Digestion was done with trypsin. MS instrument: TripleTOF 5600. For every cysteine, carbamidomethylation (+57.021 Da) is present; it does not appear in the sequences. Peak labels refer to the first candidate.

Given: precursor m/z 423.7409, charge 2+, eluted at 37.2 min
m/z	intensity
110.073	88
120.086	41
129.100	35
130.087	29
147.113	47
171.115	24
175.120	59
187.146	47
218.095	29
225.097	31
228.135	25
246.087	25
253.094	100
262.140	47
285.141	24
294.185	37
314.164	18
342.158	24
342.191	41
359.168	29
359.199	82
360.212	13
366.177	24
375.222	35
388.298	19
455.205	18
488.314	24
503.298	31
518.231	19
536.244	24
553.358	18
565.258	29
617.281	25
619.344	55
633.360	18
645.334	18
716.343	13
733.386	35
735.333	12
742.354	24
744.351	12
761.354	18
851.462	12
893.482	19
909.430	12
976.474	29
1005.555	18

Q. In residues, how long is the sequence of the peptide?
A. 7 residues in total.

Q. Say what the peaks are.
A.
y1-H2O: 129.10
y1-NH3: 130.09
y1: 147.11
b2: 228.14
y2: 262.14
b3: 359.17
y3: 375.22
y4: 488.31
y5: 619.34
y6: 733.39

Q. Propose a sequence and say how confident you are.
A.
#1 LNMLLDK, 0.99

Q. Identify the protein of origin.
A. SURP and G-patch domain-containing protein 2 (Sugp2, Q8CH09), residues 393 to 399 (shared; other genes: 1).

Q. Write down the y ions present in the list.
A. y1, y2, y3, y4, y5 and y6.

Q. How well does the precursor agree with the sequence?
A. Referenced to the computed m/z of 423.7413, the error is -1.0 ppm.

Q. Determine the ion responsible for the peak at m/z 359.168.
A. m/z 359.168 = b3; the first 3 residues (LNM), charge 1+.